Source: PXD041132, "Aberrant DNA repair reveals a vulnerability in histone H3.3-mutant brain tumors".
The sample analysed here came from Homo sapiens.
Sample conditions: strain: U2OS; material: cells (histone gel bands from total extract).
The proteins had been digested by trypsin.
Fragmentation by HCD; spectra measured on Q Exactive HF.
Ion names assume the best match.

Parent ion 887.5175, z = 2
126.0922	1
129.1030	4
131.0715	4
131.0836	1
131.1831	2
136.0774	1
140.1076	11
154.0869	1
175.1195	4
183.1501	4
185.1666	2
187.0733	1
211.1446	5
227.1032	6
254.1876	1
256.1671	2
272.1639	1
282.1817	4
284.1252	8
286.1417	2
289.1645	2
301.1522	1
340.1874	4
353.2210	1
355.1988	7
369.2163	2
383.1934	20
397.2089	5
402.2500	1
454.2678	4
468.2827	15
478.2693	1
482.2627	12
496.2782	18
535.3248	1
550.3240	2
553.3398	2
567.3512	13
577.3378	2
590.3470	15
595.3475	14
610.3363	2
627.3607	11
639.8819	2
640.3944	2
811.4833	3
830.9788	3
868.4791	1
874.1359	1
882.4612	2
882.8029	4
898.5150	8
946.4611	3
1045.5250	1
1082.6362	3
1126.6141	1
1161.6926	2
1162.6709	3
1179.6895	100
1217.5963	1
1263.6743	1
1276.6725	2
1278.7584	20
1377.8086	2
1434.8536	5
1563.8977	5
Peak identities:
| m/z | ion |
|---|---|
| 175.1195 | y1 |
| 289.1645 | y2 |
| 402.2500 | y3 |
| 627.3607 | y5 |
| 811.4833 | y6 |
| 898.5150 | y7 |
| 1082.6362 | y8 |
| 1179.6895 | y9 |
| 590.3470 | y9++ |
| 1278.7584 | y10 |
| 639.8819 | y10++ |
| 1434.8536 | y12 |
| 1563.8977 | y13 |
| 830.9788 | y14++ |
| 211.1446 | b2 |
| 340.1874 | b3 |
| 397.2089 | b4 |
| 496.2782 | b5 |
| 595.3475 | b6 |
| 610.3363 | y5-NH3 |
| 1161.6926 | y9-H2O |
| 1162.6709 | y9-NH3 |
| 478.2693 | b5-H2O |
| 577.3378 | b6-H2O |
| 183.1501 | a2 |
| 369.2163 | a4 |
| 468.2827 | a5 |
| 567.3512 | a6 |
| 187.0733 | internal EG |
| 227.1032 | internal PE |
| 254.1876 | internal PK(+56.03)-CO |
| 256.1671 | internal GVV |
| 272.1639 | internal K(+56.03)S |
| 282.1817 | internal PK(+56.03) |
| 284.1252 | internal PEG |
| 286.1417 | internal EGV |
| 353.2210 | internal GVVP |
| 383.1934 | internal PEGV |
| 482.2627 | internal PEGVV |
| 553.3398 | internal PK(+56.03)SK(+56.03) |
Possible identities:
- LPEGVVPK(+56.03)SK(+56.03)PQLNR - good
Mods: propionylation on K8 and propionylation on K10; Chemical formula: C80H136N22O23; Calculated mass: 1773.0149 Da; Mass error: +3.1 ppm; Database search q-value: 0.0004; Protein match: Large ribosomal subunit protein mL66 (MRPS18A, Q9NVS2); Observed mass: 1773.020 Da; Residues the ladder does not order: P11-Q12